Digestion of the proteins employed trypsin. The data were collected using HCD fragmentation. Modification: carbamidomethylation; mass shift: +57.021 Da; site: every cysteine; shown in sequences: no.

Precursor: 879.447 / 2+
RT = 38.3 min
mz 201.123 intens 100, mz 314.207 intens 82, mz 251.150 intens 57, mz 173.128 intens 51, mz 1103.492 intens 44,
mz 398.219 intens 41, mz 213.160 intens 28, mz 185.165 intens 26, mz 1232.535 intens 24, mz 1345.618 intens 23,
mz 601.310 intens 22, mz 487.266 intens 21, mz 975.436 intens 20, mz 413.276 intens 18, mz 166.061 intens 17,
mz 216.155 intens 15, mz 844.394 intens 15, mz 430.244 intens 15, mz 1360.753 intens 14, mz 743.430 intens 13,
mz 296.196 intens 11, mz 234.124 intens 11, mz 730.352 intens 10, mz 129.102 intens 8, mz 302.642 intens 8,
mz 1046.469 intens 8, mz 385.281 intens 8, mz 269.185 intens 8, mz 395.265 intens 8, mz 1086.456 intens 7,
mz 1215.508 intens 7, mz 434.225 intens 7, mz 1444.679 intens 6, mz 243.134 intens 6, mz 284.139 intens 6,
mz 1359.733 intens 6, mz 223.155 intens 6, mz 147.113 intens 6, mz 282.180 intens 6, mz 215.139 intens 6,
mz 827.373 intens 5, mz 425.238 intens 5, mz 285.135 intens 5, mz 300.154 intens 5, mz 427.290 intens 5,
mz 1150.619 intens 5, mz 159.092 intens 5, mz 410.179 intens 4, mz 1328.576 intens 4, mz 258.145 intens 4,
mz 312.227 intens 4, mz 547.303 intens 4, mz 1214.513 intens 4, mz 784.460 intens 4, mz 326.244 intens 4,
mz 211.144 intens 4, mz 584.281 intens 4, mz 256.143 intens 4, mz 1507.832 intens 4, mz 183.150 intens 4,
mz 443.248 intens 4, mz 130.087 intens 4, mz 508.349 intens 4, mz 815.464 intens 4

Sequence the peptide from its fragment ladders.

The neutral mass of the precursor (m/z 879.447, 2+) is 1756.879 Da.

y ions read from the C-terminal end; the starting point is water plus a proton (19.018):
y1 147.113: +128.095 = K
y3 430.244: +283.131 = a mass that would fit P + W
y4 487.266: +57.022 = G
y5 601.310: +114.044 = N
y6 730.352: +129.042 = E
y7 844.394: +114.042 = N
y8 975.436: +131.042 = M
y9 1046.469: +71.033 = A
y10 1103.492: +57.023 = G
y11 1232.535: +129.043 = E
y12 1345.618: +113.083 = L/I
y13 1444.679: +99.061 = V
Gap from the last y ion to MH+: 313.21 = an unresolved gap

b series read N-terminus first; origin at a proton (1.007):
b2 201.123: +200.116 = a mass that would fit L/I + S, or T + V
b3 314.207: +113.084 = L/I
b4 413.276: +99.069 = V

Combined: (200.116 Da)LVLEGAMNENG(283.131 Da)K. These steps give only the mass of each gap. I and L are not distinguished.

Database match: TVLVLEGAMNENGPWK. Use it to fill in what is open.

200.116 = TV (calculated 200.116)
283.131 = PW (calculated 283.132)
Its calculated mass is 1756.882 Da, and the precursor gives 1756.879.

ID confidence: very high
Fragment assignments: y1 at 147.113, y3 at 430.244, y4 at 487.266, y5 at 601.310, y6 at 730.352, y7 at 844.394, y8 at 975.436, y9 at 1046.469, y10 at 1103.492, y11 at 1232.535, y12 at 1345.618, y13 at 1444.679, b2 at 201.123, b3 at 314.207, b4 at 413.276, y1-H2O at 129.102, y1-NH3 at 130.087, y5-NH3 at 584.281, y7-NH3 at 827.373, y10-NH3 at 1086.456, y11-NH3 at 1215.508, b3-H2O at 296.196, b4-H2O at 395.265, b5-H2O at 508.349, a2 at 173.128, a4 at 385.281, internal-VL-CO at 185.165, internal-VL at 213.160, internal-LE-CO at 215.139, internal-LE at 243.134, internal-PW-CO at 256.143, internal-PW at 284.139, internal-LEG at 300.154, internal-VLV at 312.227, internal-LVL at 326.244, imm. W at 159.092